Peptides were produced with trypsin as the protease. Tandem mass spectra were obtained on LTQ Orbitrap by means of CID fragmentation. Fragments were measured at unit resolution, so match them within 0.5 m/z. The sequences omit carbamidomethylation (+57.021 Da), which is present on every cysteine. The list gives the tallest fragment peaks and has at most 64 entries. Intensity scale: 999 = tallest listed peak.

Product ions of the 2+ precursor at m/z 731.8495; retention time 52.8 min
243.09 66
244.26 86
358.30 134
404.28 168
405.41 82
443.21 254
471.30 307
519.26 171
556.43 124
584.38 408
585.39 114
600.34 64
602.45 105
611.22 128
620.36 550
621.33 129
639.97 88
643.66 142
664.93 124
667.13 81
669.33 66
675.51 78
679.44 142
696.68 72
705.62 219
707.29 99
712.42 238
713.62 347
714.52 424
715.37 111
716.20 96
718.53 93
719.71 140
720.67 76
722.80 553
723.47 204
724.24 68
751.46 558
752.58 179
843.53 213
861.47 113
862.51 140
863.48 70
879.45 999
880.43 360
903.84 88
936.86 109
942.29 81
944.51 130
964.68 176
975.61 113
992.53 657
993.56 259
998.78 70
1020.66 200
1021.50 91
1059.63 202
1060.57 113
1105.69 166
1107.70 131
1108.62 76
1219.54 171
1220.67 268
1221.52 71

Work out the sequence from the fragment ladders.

The precursor at m/z 731.8495 with charge 2+ has a neutral mass of 1461.684 Da.

Reading the y ions from the C-terminus, with water plus a proton (19.018) as the start:
y2 244.26: +225.24 = a gap, perhaps K/Q + P
y3 404.28: +160.02 = C(+57.02)
y4 519.26: +114.98 = D
y5 620.36: +101.10 = T
y6 751.46: +131.10 = M
y7 879.45: +127.99 = K/Q
y8 992.53: +113.08 = L/I
y9 1105.69: +113.16 = L/I
y10 1220.67: +114.98 = D
The whole peptide (MH+) lies 242.02 above the last y ion, matching a gap, perhaps E + L/I, or K/Q + N

b ladder as read from the N-terminus, with a proton (1.007) as the base:
b2 243.09: +242.08 = a gap, perhaps E + L/I, or K/Q + N
b3 358.30: +115.21 = D
b4 471.30: +113.00 = L/I
b5 584.38: +113.08 = L/I
b6 712.42: +128.04 = K/Q
b7 843.53: +131.11 = M
b8 944.51: +100.98 = T
b9 1059.63: +115.12 = D
b10 1219.54: +159.91 = C(+57.02)
Delta mass, final b ion to full peptide (MH+ minus water): 225.14 = a gap, perhaps K/Q + P

Partial sequence: <gap 242.08>DLL(K/Q)MTDC<gap 225.24>. Read L as L or I.

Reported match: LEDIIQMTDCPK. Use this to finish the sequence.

Gap 242.08 -> LE (242.127)
Gap 225.24 -> PK (225.148)
Whole peptide: calculated 1461.684 Da, measured 1461.684.

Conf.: 99%
Fragment assignments:
- 879.45: y7
- 992.53: y8
- 751.46: y6
- 722.80: p-H2O++
- 620.36: y5
- 584.38: b5
- 880.43: y7 13C
- 471.30: b4
- 1220.67: y10
- 993.56: y8 13C
- 712.42: b6
- 843.53: b7
- 1059.63: b9
- 752.58: y6 13C
- 1219.54: b10
- 519.26: y4
- 404.28: y3
- 1105.69: y9
- 358.30: b3
- 944.51: b8
- 621.33: y5 13C
- 556.43: a5
- 585.39: b5 13C
- 861.47: y7-H2O
- 1060.57: b9 13C
- 244.26: y2
- 675.51: y11++
- 1221.52: y10 13C
- 243.09: b2